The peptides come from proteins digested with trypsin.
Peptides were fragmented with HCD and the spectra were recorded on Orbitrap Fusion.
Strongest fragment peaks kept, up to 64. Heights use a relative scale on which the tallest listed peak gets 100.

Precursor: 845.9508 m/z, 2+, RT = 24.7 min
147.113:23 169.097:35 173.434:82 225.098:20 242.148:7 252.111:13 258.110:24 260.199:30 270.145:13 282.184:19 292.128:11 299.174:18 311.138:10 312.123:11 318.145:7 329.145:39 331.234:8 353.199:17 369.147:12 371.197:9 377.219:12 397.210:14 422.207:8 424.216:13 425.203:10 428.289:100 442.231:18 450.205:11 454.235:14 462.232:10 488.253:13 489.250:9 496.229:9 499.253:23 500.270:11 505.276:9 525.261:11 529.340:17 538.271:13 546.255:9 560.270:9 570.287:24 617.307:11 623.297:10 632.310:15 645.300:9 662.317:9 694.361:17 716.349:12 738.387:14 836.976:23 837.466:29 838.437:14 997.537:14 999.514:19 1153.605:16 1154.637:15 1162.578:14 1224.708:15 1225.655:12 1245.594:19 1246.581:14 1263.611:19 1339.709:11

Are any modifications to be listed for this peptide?
No, nothing to report.

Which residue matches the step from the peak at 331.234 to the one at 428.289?
They sit 97.055 apart, and that matches proline (P) (residue mass 97.053).

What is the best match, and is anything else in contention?
KSHNAGVFSAYTPAIK (99%)

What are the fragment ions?
y1 at 147.113 | y2 at 260.199 | y3 at 331.234 | y4 at 428.289 | y5 at 529.340 | y9 at 997.537 | y11 at 1153.605 | y14^2 at 738.387 | b3 at 353.199 | b5 at 538.271 | b7 at 694.361 | b10 at 999.514 | b11 at 1162.578 | b12 at 1263.611 | b12^2 at 632.310 | b14^2 at 716.349 | b4-17 at 450.205 | b12-18 at 1245.594 | b12-17 at 1246.581 | b12-18^2 at 623.297 | internal TPA at 270.145